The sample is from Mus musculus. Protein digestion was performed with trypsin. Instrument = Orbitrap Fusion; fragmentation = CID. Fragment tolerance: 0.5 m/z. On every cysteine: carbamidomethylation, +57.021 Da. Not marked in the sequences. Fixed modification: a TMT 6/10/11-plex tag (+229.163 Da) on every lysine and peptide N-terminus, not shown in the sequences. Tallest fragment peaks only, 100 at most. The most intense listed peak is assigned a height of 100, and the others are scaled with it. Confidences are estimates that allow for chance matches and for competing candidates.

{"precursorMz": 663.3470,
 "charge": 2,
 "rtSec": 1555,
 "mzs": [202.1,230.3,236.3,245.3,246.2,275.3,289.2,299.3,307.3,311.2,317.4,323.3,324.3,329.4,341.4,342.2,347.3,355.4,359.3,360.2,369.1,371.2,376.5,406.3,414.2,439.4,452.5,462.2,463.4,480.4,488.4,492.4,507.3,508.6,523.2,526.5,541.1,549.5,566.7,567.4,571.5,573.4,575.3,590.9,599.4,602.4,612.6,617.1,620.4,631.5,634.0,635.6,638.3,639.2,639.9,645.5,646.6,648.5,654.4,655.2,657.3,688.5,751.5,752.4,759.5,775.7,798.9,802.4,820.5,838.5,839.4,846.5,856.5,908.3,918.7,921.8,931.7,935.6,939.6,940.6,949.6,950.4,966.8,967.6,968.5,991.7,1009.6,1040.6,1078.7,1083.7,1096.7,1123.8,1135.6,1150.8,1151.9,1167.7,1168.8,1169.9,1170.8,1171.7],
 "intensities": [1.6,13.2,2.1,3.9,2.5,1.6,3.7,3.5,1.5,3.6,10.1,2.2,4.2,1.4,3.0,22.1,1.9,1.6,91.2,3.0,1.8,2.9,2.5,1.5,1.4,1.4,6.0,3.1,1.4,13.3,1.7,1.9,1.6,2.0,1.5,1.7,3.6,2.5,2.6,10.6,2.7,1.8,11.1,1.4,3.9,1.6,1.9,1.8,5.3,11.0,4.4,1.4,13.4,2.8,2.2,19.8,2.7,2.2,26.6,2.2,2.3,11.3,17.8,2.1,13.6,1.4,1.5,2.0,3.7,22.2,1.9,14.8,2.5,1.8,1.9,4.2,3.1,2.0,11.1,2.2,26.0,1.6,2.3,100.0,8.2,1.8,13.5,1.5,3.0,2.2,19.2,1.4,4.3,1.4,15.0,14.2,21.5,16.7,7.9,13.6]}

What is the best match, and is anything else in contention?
{"SYSALSEPSR": "99%"}

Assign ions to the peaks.
a1	289.2
b1	317.4
y3-NH3	342.2
y3	359.3
y3 isotope	360.2
a2	452.5
b2	480.4
b3-H2O	549.5
b3	567.4
y5	575.3
b4-H2O	620.4
b4	638.3
b4 isotope	639.2
precursor-H2O++	654.4
y6	688.5
b5	751.5
b5 isotope	752.4
y7	759.5
b6-H2O	820.5
b6	838.5
b6 isotope	839.4
y8	846.5
b7-H2O	949.6
b7-H2O isotope	950.4
b7	967.6
b7 isotope	968.5
y9	1009.6

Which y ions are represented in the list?
y3, y5, y6, y7, y8 and y9.

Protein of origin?
Enoyl-[acyl-carrier-protein] reductase, mitochondrial (Mecr, Q9DCS3), residues 33 to 42.

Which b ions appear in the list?
b1, b2, b3, b4, b5, b6 and b7.